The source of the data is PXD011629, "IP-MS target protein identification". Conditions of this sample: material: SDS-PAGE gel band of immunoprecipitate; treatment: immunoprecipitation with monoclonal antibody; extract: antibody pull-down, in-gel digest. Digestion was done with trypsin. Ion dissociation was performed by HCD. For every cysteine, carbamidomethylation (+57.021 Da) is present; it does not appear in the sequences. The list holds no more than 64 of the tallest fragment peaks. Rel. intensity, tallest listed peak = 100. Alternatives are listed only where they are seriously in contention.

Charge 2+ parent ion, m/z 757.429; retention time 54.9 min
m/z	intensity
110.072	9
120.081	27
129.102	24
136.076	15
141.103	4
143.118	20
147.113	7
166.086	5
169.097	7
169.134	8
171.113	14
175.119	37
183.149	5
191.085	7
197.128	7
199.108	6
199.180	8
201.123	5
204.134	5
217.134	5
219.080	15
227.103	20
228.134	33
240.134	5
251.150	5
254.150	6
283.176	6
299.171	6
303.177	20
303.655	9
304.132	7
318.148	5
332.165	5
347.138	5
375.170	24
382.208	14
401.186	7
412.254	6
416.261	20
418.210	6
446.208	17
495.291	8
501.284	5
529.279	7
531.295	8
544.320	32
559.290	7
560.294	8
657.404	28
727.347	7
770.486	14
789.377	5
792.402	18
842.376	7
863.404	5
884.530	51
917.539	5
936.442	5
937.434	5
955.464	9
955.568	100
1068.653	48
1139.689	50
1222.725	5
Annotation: 175.119: y1 | 303.177: y2 | 416.261: y3 | 544.320: y4 | 657.404: y5 | 770.486: y6 | 884.530: y7 | 955.568: y8 | 1068.653: y9 | 1139.689: y10 | 228.134: b3 | 375.170: b4 | 446.208: b5 | 559.290: b6 | 1222.725: y11-CH4SO | 382.208: b5-CH4SO | 495.291: b6-CH4SO | 727.347: b8-NH3 | 418.210: a5 | 531.295: a6 | 191.085: M(+15.99)A-CO internal | 219.080: M(+15.99)A internal | 299.171: LAN internal | 304.132: GVM(+15.99) internal | 318.148: VM(+15.99)A internal | 332.165: M(+15.99)AL internal | 412.254: LANL internal
Call: AGVM(+15.99)ALANLLQIQR
Certainty: secure
Mods: oxidation on M4
Molecular formula: C65H116N20O19S
Bond coverage: 11 of 13
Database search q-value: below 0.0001
Protein match: RNA transcription, translation and transport factor protein (RTRAF, Q9Y224)
Protein's organism: Homo sapiens
Measured neutral mass: 1512.843 Da